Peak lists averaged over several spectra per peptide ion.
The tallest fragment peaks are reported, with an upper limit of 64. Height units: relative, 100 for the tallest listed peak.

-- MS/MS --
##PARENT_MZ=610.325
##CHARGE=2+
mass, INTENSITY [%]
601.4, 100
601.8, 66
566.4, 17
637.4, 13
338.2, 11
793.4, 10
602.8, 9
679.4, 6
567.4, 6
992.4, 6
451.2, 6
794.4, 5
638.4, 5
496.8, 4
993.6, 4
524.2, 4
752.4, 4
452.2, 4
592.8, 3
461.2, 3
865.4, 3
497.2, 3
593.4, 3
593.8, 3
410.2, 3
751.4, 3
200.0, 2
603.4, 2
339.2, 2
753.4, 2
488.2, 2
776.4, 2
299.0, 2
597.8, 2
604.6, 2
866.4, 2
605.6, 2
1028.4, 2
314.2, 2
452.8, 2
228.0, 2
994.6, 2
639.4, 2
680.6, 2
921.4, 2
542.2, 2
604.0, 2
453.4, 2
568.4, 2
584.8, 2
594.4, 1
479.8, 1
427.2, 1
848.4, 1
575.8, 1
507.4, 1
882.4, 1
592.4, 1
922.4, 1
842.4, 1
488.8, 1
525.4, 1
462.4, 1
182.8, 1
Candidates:
  QVAQNLDIYR [99%]
PTMs: none
Chemical formula: C53H86N16O17
Monoisotopic mass: 1218.6357 Da
Intensity explained: 61%
Bonds covered: 7 of 9
Residues the ladder does not order: Q1-V2, Y9-R10
Labelled peaks: a2 at 200.0; y2 at 338.2; b4-NH3 at 410.2; y3 at 451.2; y7^2 at 461.2; y8^2 at 496.8; b5-NH3 at 524.2; y4 at 566.4; y4 M+1 at 567.4; parent-H2O^2 at 601.4; b6-NH3 at 637.4; b6-NH3 M+1 at 638.4; y5 at 679.4; y5 M+1 at 680.6; b7-H2O at 751.4; b7-NH3 at 752.4; b7-NH3 M+1 at 753.4; y6-NH3 at 776.4; y6 at 793.4; y6 M+1 at 794.4; b8-NH3 at 865.4; b8-NH3 M+1 at 866.4; y8 at 992.4; y8 M+1 at 993.6

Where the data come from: The material is from Danio rerio. The method of fragmentation was CID. MS2 resolution: low (0.5 m/z tolerance).